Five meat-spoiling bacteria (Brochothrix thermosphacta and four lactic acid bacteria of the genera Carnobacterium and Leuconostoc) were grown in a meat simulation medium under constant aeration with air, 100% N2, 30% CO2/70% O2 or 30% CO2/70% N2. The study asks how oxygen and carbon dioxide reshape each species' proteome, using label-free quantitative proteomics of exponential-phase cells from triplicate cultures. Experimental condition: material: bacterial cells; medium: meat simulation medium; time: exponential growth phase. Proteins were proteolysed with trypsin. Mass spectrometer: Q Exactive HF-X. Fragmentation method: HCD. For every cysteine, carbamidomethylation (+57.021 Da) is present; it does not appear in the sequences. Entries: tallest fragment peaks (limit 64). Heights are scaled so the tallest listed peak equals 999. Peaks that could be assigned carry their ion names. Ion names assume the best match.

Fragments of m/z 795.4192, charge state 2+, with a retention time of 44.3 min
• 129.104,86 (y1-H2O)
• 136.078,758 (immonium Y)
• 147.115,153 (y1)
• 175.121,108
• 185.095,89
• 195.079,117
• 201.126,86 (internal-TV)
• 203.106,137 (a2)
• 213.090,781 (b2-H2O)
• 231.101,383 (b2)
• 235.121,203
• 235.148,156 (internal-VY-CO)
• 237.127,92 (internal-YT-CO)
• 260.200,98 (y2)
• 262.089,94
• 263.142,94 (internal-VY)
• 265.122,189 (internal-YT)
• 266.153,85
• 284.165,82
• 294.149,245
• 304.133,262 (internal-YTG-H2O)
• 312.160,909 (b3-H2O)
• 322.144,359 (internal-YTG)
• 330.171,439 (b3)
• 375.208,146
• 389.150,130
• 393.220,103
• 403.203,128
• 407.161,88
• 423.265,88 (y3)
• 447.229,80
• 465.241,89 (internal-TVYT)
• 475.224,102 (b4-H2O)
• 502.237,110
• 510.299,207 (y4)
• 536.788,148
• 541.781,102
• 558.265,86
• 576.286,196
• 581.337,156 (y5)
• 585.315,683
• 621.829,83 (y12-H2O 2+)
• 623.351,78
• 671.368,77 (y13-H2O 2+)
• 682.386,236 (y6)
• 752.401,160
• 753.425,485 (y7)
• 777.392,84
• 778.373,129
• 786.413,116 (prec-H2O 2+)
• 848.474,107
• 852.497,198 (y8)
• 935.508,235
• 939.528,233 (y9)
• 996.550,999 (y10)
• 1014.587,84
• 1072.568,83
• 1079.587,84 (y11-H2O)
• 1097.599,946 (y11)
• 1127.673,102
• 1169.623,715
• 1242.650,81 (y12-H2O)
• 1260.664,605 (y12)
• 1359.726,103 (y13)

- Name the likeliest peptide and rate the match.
  ETVYTGSVATASYLK
Match confidence: confident, 99%

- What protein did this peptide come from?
  TIGR01457 family HAD-type hydrolase (CKN69_05325, A0A5F0N1U8, Carnobacterium divergens), residues 67 to 81 (other genes whose proteins hold it: 1).

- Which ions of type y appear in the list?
  y1, y2, y3, y4, y5, y6, y7, y8, y9, y10, y11, y12 and y13.

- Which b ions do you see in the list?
  b2 and b3.